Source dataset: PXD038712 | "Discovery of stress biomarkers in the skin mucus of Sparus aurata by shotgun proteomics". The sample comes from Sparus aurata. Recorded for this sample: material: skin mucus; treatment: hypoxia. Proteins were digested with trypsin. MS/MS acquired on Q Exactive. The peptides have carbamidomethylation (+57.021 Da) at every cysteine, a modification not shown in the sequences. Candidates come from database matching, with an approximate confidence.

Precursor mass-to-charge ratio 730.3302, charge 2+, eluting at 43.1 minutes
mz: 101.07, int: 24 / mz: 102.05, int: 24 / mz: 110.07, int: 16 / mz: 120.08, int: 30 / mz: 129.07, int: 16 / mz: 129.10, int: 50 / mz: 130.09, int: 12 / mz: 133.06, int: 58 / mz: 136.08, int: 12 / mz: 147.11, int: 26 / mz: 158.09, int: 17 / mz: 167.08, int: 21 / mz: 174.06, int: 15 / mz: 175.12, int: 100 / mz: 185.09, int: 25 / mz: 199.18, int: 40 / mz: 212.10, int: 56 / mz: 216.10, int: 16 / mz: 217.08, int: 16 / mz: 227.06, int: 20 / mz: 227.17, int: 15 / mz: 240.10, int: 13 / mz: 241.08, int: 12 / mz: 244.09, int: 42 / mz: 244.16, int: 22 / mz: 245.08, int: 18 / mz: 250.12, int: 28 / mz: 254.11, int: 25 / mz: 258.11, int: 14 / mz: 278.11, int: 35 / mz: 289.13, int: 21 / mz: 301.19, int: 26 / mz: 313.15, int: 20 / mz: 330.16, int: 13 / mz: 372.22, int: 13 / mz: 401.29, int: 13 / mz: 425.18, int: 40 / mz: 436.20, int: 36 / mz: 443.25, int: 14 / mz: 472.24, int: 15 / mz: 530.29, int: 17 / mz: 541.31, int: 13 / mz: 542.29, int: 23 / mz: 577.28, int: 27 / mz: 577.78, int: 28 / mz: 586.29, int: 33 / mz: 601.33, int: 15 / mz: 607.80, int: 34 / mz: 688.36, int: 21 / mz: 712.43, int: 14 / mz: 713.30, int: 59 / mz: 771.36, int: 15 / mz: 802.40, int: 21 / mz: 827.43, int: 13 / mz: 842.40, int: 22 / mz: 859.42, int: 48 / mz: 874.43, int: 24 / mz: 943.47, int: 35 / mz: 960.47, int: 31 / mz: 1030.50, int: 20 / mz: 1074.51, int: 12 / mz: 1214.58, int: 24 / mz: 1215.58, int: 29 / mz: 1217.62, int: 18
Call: [Acetyl]-MDPNTGNSASAAGPK, probability 99%
Modified residues: acetylation on the N-terminus; Molecular formula: C58H94N18O24S; Calculated monoisotopic mass: 1458.6409 Da; Precursor mass error: +3.4 ppm; Intensity explained: 28%; Source protein: Diaphanous related formin 1 (DIAPH1, A0A671UCZ0); Protein positions: 1-15; Species: Sparus aurata; Residues whose order the peaks leave open: S10-A11
Peak assignments: {"y1-H2O": 129.10, "y1-NH3": 130.09, "y1": 147.11, "b1": 174.06, "y2": 244.16, "y3": 301.19, "PNT internal": 313.15, "y4": 372.22, "y6": 530.29, "y13-H2O++": 577.28, "y13-NH3++": 577.78, "y13++": 586.29, "y7": 601.33, "y8": 688.36, "y9": 802.40, "y10-NH3": 842.40, "y10": 859.42, "y11": 960.47, "y12": 1074.51}